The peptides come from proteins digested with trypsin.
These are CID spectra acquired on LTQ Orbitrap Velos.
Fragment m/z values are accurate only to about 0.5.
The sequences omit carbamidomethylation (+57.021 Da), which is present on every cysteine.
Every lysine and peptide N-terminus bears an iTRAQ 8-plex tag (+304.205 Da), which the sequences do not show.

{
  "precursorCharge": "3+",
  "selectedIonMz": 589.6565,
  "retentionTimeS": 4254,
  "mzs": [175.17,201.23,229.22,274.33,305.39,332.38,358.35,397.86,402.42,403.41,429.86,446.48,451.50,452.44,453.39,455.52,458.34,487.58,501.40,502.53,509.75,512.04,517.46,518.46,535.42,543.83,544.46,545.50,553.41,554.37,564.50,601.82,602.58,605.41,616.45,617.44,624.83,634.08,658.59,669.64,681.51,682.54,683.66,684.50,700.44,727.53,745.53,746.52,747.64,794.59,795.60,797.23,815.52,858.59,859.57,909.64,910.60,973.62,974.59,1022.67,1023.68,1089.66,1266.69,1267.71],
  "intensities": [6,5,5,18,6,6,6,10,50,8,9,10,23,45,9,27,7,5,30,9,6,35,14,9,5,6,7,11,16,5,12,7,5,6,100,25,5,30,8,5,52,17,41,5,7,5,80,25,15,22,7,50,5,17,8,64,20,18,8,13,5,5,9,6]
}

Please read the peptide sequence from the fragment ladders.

The precursor's neutral mass is 1765.948 Da, given m/z 589.6565 and charge 3+.

y series, read from the C-terminus, starting from water plus a proton (19.018):
y1 175.17: +156.15 = R
y2 274.33: +99.16 = V
y3 402.42: +128.09 = Q
y4 501.40: +98.98 = V
y5 616.45: +115.05 = D
y6 745.53: +129.08 = E
y7 858.59: +113.06 = L/I
y8 973.62: +115.03 = D
What is left from the last y ion to MH+: 793.33 = perhaps G + K(+304.21), after taking off the terminal +304.21 (order unknown)

b series, N-terminal end first, starting from the mass of a proton (1.007):
b1 452.44: +451.43 = F with the terminal +304.21
b2 553.41: +100.97 = T
b3 681.51: +128.10 = Q
b4 794.59: +113.08 = L/I
b5 909.64: +115.05 = D
b6 1022.67: +113.03 = L/I
b8 1266.69: +244.02 = perhaps D + E, or F + P, or L/I + M, or M(+15.99) + P (order unknown)

The peptide matched here is FTQLDLEDVQVR; its mass is calculated as 1765.952 Da. Telling L from I takes more than these masses.

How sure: 99%
Interpreted peaks:
  175.17 y1
  274.33 y2
  397.86 b4^2+
  402.42 y3
  403.41 y3 isotope
  429.86 y7^2+
  452.44 b1
  453.39 b1 isotope
  455.52 b5^2+
  487.58 y8^2+
  501.40 y4
  502.53 y4 isotope
  512.04 b6^2+
  543.83 y9^2+
  553.41 b2
  554.37 b2 isotope
  616.45 y5
  617.44 y5 isotope
  634.08 b8^2+
  658.59 y11^2+
  681.51 b3
  682.54 b3 isotope
  683.66 b9^2+
  727.53 y6-H2O
  745.53 y6
  746.52 y6 isotope
  794.59 b4
  795.60 b4 isotope
  797.23 b11^2+
  858.59 y7
  859.57 y7 isotope
  909.64 b5
  910.60 b5 isotope
  973.62 y8
  974.59 y8 isotope
  1022.67 b6
  1023.68 b6 isotope
  1266.69 b8
  1267.71 b8 isotope